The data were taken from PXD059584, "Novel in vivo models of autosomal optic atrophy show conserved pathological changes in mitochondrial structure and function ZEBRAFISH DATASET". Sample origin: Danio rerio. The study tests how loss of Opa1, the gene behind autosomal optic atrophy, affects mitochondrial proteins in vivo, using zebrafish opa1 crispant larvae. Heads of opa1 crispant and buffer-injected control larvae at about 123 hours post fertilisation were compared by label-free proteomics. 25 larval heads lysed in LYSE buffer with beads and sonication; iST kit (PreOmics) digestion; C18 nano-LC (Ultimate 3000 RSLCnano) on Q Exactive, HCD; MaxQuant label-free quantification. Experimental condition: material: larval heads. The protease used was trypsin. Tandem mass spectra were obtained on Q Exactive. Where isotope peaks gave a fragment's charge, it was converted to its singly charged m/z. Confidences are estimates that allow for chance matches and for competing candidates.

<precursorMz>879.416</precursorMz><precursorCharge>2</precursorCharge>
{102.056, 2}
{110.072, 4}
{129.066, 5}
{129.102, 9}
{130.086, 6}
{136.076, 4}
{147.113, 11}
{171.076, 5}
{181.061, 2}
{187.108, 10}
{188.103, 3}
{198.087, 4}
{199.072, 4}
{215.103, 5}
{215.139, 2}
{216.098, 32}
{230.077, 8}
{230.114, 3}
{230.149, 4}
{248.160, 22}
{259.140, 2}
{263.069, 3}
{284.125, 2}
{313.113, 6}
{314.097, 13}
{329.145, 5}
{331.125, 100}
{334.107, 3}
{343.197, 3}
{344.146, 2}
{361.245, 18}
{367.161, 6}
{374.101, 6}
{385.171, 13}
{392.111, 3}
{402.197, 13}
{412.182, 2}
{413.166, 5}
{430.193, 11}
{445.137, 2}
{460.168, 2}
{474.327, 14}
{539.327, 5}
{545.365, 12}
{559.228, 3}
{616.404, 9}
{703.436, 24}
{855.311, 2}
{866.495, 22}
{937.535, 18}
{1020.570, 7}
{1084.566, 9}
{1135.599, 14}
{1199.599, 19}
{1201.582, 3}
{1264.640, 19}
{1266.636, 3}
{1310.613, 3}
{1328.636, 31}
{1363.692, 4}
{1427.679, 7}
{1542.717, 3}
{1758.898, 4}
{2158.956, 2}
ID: TNDVEDM[Oxidation]AYSAALLTK
Probability correct: 0.99
Other possibilities: none in contention
Mods: oxidation on M7; Molecular formula: C74H120N18O29S; Explained intensity: 86%; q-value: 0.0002; Source protein: Apolipoprotein Bb, tandem duplicate 1 isoform X1 (apobb.1, A0A8M2B7H0); Observed mass: 1756.817 Da
Peak assignments:
imm. E	102.056
y1-H2O	129.102
y1-NH3	130.086
imm. Y	136.076
y1	147.113
int DV-CO	187.108
a2	188.103
b2-H2O	198.087
b2-NH3	199.072
int DV	215.103
int LT	215.139
b2	216.098
int ND	230.077
int SAA	230.114
y2-H2O	230.149
y2	248.160
int DM[Oxidation]	263.069
b3-H2O	313.113
b3-NH3	314.097
int NDV	329.145
b3	331.125
int DM[Oxidation]A	334.107
int SAAL	343.197
int DVE	344.146
y3	361.245
int EDM[Oxidation]-H2O	374.101
int EDM[Oxidation]	392.111
a4	402.197
b4-H2O	412.182
b4-NH3	413.166
b4	430.193
y4	474.327
y5	545.365
y6	616.404
y7	703.436
y8	866.495
y9	937.535
y10-CH4SO	1020.570
y10	1084.566
y11-CH4SO	1135.599
y11	1199.599
y12-CH4SO	1264.640
y12	1328.636